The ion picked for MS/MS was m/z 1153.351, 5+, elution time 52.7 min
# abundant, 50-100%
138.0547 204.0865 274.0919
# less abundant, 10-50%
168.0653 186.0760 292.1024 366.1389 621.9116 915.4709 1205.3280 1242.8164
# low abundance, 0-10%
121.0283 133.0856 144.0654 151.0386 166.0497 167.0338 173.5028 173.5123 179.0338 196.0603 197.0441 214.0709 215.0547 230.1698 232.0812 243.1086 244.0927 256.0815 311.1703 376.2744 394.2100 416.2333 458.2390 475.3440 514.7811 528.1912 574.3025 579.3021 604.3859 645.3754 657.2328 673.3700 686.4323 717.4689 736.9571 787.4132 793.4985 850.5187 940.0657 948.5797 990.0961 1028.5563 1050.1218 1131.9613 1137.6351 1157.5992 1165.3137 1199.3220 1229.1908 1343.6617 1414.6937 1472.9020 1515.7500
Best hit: (+229.16)-ADGTVNQIEGEATPVNLTEPAK(+229.16)LEVK(+229.16) plus an N-glycan near 2352 Da; its composition is open
Estimated confidence: 0.90
Could also be: -
Peak annotations: HexNAc fragment at 138.0547 | HexNAc at 204.0865 | NeuAc-H2O at 274.0919 | HexNAc-2H2O at 168.0653 | HexHexNAc at 366.1389 | HexNAc-H2O at 186.0760 | Y1 3+ at 1205.3280 | NeuAc at 292.1024 | y7 2+ at 621.9116 | b7 at 915.4709 | y7 at 1242.8164 | b2 at 416.2333 | Y0 3+ at 1137.6351 | b5 at 673.3700 | b8 at 1028.5563 | b9 at 1157.5992 | HexNAc fragment at 144.0654 | b4 at 574.3025 | y1 at 376.2744 | tag ion at 230.1698 | HexHexNAcNeuAc at 657.2328 | y9 2+ at 736.9571 | b6 at 787.4132 | y13 2+ at 948.5797 | y2 at 475.3440 | b13 at 1515.7500 | b11 at 1343.6617 | y4 at 717.4689 | y8 2+ at 686.4323 | b12 at 1414.6937 | Hex2HexNAc at 528.1912 | y9 at 1472.9020 | y3 at 604.3859 | y10 2+ at 793.4985 | internal PVN at 311.1703 | y13-NH3 2+ at 940.0657 | internal NQ at 243.1086 | y11 2+ at 850.5187 | y14-H2O 2+ at 990.0961 | a5 at 645.3754

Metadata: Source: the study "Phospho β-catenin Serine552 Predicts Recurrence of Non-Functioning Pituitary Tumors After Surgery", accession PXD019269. The sample originates from Homo sapiens. SDS lysis of frozen tumour tissue, pooling per subgroup, trypsin digestion, TMT 4-plex labelling, basic pH RP fractionation into 12 fractions, TiO2 phosphopeptide enrichment; nanoLC-MS/MS on Orbitrap Fusion/Velos, HCD, data-dependent. Recorded for this sample: material: pituitary tumour tissue; clinical group: non-functioning pituitary tumour; extract: TiO2 phosphopeptide enrichment; tmt channels: non-invasive/non-recurrent (126), invasive (127, 129), recurrent (130); fraction: bRPLC fraction 11. Protein digestion was performed with trypsin. The technique used to fragment the peptides was HCD.